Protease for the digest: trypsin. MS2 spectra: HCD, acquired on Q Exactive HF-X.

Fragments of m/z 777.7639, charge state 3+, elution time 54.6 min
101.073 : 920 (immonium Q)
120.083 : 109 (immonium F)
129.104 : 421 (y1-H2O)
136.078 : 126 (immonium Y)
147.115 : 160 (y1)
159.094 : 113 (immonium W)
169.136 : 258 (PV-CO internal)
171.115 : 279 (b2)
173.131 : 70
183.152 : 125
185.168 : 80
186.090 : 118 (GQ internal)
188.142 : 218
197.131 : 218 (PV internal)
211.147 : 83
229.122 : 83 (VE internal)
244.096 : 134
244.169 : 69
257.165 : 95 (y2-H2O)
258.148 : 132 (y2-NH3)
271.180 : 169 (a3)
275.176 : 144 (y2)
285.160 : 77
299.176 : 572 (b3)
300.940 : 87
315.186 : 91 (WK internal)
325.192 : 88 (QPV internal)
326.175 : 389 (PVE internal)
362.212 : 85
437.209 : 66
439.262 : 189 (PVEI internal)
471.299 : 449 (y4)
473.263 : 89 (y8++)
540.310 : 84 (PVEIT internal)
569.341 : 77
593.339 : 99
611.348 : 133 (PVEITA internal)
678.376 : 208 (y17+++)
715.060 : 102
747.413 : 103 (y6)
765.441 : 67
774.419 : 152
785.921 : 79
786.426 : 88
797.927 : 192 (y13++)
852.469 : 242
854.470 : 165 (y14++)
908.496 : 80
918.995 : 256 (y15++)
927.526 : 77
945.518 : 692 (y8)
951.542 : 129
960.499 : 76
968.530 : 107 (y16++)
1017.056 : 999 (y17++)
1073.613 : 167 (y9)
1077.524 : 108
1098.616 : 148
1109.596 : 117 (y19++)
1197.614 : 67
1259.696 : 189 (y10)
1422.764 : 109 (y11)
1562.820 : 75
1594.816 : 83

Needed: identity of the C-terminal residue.
Lysine [K].

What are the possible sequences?
IGQPVEITAYWKPTFEPVQK, firm